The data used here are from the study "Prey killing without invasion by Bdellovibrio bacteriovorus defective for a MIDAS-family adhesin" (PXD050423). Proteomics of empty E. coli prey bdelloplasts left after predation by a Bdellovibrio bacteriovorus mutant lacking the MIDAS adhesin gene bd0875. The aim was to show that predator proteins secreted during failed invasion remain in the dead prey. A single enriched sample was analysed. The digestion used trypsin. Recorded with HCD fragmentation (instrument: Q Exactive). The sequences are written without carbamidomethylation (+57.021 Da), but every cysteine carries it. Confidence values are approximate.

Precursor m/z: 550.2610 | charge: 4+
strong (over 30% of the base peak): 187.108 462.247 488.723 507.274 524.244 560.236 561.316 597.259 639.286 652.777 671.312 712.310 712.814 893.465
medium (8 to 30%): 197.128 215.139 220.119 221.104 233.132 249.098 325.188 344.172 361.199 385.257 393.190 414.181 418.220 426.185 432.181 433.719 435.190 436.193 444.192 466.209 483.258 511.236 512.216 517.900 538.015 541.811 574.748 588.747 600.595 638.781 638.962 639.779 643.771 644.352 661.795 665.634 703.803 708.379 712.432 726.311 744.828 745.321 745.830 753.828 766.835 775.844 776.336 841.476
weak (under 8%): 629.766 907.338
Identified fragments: 361.199 y2, 462.247 y3, 561.316 y4, 708.379 y5, 893.465 y7, 661.795 y10(2+), 775.844 y12(2+), 638.962 y15(3+), 671.312 y16(3+), 187.108 b2, 745.830 b13(2+), 344.172 y2-17, 766.835 y12-18(2+), 325.188 int. PVQ
Top hit: SVPVQHPMYIDGQFVTWR with a calcium ion in place of two protons (+37.947 Da); the site is not settled
P(correct): 0.90
Measured neutral mass: 2197.015 Da